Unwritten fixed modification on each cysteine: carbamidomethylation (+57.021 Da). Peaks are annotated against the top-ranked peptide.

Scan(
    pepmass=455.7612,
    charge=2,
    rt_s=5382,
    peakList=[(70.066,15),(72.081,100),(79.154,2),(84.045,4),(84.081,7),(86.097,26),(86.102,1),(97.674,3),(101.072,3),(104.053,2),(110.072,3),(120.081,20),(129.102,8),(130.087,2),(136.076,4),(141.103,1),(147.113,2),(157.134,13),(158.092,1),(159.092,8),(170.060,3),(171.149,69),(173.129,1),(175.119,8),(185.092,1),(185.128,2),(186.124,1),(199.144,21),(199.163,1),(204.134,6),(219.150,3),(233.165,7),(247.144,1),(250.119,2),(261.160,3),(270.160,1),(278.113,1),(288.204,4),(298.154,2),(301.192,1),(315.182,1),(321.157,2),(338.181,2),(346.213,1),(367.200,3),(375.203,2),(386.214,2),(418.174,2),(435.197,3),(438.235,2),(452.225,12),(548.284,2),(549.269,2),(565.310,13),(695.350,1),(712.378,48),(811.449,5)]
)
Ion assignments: 175.119 y(1)+ | 338.181 y(2)+ | 452.225 y(3)+ | 565.310 y(4)+ | 712.378 y(5)+ | 811.449 y(6)+ | 199.144 b(2)+ | 346.213 b(3)+ | 158.092 y(1)-NH3+ | 321.157 y(2)-NH3+ | 435.197 y(3)-NH3+ | 548.284 y(4)-NH3+ | 695.350 y(5)-NH3+ | 171.149 a(2)+ | 219.150 internal-VF-CO | 233.165 internal-FL-CO | 247.144 internal-VF | 250.119 internal-NY-CO | 261.160 internal-FL | 278.113 internal-NY | 375.203 internal-FLN | 72.081 Imm-V | 86.097 Imm-L/I | 120.081 Imm-F | 136.076 Imm-Y
Best hit: VVFLNYR
Posterior probability: 0.99
Next best: nothing close
Modified residues: none | Chemical formula: C44H67N11O10 | Calculated monoisotopic mass: 909.5072 Da | Backbone bonds with an ion: 6 of 6 | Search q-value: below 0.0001 | Protein: Ribosomal protein L11, putative (LtaPh_2722900, A0A640KJI4) | Position in protein: 308-314 | Organism: Leishmania tarentolae | Observed mass: 909.508 Da | Order not fixed by the main ion series: none

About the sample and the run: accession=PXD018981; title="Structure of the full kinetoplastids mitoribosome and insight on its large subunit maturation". Organisms in this study: Leishmania tarentolae and Trypanosoma cruzi cruzi. Proteolysis was carried out with trypsin. Fragment spectra were generated by HCD and measured on Q Exactive.